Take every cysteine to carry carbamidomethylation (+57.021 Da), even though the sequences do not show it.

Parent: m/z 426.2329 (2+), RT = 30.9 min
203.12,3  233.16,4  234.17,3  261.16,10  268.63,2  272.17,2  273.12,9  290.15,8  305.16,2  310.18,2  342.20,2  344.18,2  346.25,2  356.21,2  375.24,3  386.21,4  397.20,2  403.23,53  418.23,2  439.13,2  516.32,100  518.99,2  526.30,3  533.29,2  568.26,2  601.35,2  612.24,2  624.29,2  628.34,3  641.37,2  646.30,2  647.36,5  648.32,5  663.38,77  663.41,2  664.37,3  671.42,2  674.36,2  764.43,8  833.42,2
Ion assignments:
m/z 290.15: y2
m/z 403.23: y3
m/z 516.32: y4
m/z 663.38: y5
m/z 764.43: y6
m/z 273.12: y2-17
m/z 386.21: y3-17
m/z 261.16: int(FL)
m/z 342.20: int(LID)
Possible sequences:
- STFLIDR - confident
Modified residues: none | Molecular formula: C38H62N10O12 | Theoretical neutral mass: 850.4549 Da | Matched intensity: 78%

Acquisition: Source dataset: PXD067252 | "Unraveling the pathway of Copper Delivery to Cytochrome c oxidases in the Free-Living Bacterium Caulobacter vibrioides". The sample analysed here came from Caulobacter vibrioides NA1000. The sample: strain: NA1000; material: whole cells. Enzyme used for proteolysis: trypsin. For these measurements the instrument was timsTOF Pro.